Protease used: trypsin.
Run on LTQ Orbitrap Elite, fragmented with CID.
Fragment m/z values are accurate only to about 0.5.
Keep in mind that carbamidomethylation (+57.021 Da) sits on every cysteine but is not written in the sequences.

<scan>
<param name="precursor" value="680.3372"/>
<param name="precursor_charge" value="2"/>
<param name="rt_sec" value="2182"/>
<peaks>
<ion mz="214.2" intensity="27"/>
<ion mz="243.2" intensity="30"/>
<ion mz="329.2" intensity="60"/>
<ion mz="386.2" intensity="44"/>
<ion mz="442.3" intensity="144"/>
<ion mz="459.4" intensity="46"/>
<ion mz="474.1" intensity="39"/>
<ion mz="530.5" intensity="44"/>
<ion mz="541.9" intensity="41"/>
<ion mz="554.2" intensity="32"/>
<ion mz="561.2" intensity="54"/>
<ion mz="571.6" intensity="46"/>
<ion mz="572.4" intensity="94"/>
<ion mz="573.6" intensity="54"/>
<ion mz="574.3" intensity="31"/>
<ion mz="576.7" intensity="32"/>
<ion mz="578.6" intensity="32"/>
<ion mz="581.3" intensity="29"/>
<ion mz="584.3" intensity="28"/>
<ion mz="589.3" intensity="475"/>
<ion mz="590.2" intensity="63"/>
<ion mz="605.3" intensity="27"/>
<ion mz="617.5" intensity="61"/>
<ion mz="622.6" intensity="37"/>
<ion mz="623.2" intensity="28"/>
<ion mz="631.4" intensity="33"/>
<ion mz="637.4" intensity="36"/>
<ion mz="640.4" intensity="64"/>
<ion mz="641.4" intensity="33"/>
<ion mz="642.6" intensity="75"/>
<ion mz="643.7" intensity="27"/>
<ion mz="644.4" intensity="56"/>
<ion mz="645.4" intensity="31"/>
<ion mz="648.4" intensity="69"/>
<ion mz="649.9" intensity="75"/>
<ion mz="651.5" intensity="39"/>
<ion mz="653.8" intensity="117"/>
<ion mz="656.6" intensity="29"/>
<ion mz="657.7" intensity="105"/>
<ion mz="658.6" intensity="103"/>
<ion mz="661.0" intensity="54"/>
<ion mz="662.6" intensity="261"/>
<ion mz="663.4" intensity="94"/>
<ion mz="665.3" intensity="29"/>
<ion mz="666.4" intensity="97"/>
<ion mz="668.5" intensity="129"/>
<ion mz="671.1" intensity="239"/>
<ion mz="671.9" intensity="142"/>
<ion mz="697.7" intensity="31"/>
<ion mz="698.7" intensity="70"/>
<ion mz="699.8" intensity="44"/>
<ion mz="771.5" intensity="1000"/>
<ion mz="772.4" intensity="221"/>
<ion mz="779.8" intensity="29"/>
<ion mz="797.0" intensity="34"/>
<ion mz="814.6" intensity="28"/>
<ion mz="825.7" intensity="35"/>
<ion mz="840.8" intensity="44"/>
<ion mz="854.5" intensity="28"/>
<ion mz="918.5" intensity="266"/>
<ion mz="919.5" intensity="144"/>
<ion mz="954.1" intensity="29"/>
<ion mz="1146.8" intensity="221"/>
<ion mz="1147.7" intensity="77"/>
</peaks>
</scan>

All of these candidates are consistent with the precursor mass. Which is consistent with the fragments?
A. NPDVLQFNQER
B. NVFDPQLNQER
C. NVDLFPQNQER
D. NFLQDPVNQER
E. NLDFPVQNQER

The peptide is NVDLFPQNQER (C).

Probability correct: 99%
Peaks accounted for: 771.5 = y6+, 589.3 = b5+, 918.5 = y7+, 772.4 = y6+ isotope, 1146.8 = y9+, 442.3 = b4+, 919.5 = y7+ isotope, 668.5 = b6-H2O+, 572.4 = b5-NH3+, 1147.7 = y9+ isotope, 590.2 = b5+ isotope, 329.2 = b3+, 386.2 = y6++, 814.6 = b7+, 214.2 = b2+